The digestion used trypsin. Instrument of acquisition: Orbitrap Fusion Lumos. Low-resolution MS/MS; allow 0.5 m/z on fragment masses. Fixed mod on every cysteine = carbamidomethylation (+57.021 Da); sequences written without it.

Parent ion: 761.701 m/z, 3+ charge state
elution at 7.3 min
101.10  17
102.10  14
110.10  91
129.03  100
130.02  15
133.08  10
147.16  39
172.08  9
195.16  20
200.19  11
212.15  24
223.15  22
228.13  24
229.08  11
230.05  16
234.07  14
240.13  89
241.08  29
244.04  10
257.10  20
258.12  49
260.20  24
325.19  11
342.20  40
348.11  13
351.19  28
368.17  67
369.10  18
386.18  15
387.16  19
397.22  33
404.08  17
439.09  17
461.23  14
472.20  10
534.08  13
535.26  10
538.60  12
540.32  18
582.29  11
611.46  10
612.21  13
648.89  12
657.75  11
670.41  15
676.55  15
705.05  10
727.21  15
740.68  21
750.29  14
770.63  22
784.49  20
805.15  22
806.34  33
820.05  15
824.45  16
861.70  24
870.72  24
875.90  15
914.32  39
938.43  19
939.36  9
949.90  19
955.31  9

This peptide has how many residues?
19 residues long.

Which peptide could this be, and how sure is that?
EQQASMEEKFHNELNAHIK [confident]

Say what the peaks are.
110.10 is imm(H) | 129.03 is y(1)-H2O | 147.16 is y(1) | 230.05 is a(2) | 240.13 is b(2)-H2O | 258.12 is b(2) | 260.20 is y(2) | 368.17 is b(3)-H2O | 369.10 is b(3)-H2O 13C | 386.18 is b(3) | 397.22 is y(3) | 538.60 is y(9)++ | 582.29 is y(5) | 612.21 is y(10)++ | 740.68 is y(12)++ | 805.15 is y(13)++ | 824.45 is y(7) | 870.72 is y(14)++ | 914.32 is y(15)++ | 938.43 is y(8) | 939.36 is y(8) 13C

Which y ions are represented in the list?
y1, y2, y3, y5, y7, y8, y9, y10, y12, y13, y14 and y15.

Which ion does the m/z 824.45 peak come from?
m/z 824.45, ion y(7), the last 7 residues (ELNAHIK), charge 1+.

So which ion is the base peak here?
m/z: 129.03 | Ion: y(1)-H2O | Description: the last residue (K), charge 1+ after loss of water